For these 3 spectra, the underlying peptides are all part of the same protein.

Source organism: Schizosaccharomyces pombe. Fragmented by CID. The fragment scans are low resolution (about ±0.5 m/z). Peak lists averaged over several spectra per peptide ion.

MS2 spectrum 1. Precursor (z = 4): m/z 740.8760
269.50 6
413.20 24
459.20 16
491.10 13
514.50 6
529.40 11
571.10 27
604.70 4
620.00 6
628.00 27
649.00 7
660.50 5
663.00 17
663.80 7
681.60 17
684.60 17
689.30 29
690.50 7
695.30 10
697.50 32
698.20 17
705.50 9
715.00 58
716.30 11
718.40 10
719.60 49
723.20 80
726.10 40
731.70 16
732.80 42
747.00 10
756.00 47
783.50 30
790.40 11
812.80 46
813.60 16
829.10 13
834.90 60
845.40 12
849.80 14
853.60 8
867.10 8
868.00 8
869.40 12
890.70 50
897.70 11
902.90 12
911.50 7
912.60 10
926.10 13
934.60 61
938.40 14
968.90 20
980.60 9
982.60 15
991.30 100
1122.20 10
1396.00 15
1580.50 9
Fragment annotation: 459.20 y4; 413.20 y7^2 +HTQ; 912.60 y8 +S; 571.10 y10^2 +DL; 663.00 y12^2 +AL; 698.20 y13^2 +A; 756.00 y14^2 +D; 812.80 y15^2 +I; 934.60 y17^2 +DE; 991.30 y18^2 +L; 890.70 y24^3; 980.60 b8; 491.10 b8^2; 604.70 b10^2 +LD; 726.10 b12^2 +EI; 783.50 b13^2 +D; 968.90 b17^2; 868.00 y16-18^2; 845.40 b15-18^2; 529.40 a5; 834.90 b22^3 or y22^3
Sequence: YKPAPM[Oxidation]YILDEIDAALDLSHTQNIGR (confidence 99%)

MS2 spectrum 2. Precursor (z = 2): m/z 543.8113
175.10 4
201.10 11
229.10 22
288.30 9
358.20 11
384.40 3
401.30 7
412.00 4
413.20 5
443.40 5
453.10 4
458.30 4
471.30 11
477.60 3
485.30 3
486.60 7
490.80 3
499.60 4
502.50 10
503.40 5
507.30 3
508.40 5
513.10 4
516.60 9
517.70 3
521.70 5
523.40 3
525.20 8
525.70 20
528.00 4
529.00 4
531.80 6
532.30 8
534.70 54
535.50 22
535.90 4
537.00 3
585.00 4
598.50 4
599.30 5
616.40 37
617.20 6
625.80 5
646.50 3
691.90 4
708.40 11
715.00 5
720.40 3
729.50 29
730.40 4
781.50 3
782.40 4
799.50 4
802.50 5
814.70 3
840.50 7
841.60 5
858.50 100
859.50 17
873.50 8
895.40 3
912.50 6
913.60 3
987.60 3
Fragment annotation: 175.10 y1 +R; 288.30 y2 +L; 401.30 y3 +L; 502.50 y4 +T; 616.40 y5 +N; 729.50 y6 +I; 858.50 y7 +E; 987.60 y8 +E; 229.10 b2 +VE; 358.20 b3 +E; 471.30 b4 +I; 799.50 b7 +NTL; 912.50 b8 +L; 840.50 y7-18; 781.50 b7-18; 782.40 b7-17; 201.10 a2; 534.70 p-18^2; 503.40 y4 isotope; 730.40 y6 isotope; 859.50 y7 isotope; 913.60 b8 isotope
Sequence: VEEINTLLR (confidence 99%)

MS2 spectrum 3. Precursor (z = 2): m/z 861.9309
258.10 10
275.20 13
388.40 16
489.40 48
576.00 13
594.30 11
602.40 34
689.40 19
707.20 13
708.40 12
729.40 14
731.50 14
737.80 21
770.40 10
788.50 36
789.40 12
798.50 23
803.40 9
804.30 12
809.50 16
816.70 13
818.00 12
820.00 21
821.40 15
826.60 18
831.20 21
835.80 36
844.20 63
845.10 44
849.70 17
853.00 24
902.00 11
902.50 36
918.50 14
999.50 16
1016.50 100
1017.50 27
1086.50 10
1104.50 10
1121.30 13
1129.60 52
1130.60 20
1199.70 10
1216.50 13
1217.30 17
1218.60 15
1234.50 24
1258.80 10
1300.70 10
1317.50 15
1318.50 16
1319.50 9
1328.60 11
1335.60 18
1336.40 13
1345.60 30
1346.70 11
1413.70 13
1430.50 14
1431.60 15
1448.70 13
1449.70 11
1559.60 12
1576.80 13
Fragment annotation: 275.20 y2 +QK; 388.40 y3 +I; 489.40 y4 +T; 602.40 y5 +L; 731.50 y6 +E; 788.50 y7 +G; 902.50 y8 +N; 1016.50 y9 +N; 1129.60 y10 +I; 1258.80 y11 +E; 1345.60 y12 +S; 737.80 y13^2 +E; 594.30 b5; 707.20 b6 +I; 821.40 b7 +N; 1234.50 b11; 1335.60 b12 +T; 1448.70 b13 +I; 1576.80 b14 +Q; 258.10 y2-17; 770.40 y7-18; 999.50 y9-17; 689.40 b6-18; 803.40 b7-18; 804.30 b7-17; 1104.50 b10-17; 1216.50 b11-18; 1317.50 b12-18; 1318.50 b12-17; 1431.60 b13-17; 853.00 p-18^2; 789.40 y7 isotope; 1017.50 y9 isotope; 1130.60 y10 isotope; 1319.50 b12-17 isotope; 1336.40 b12 isotope; 1346.70 y12 isotope; 1449.70 b13 isotope
Sequence: TFESEINNGELTIQK (confidence 99%)

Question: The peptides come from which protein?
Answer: Structural maintenance of chromosomes protein 2 (cut14, P41003).

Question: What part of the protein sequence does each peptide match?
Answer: VEEINTLLR (192-200), TFESEINNGELTIQK (899-913), YKPAPMYILDEIDAALDLSHTQNIGR (1105-1130).

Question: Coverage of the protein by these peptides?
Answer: 4% coverage, from 50 of 1172 residues.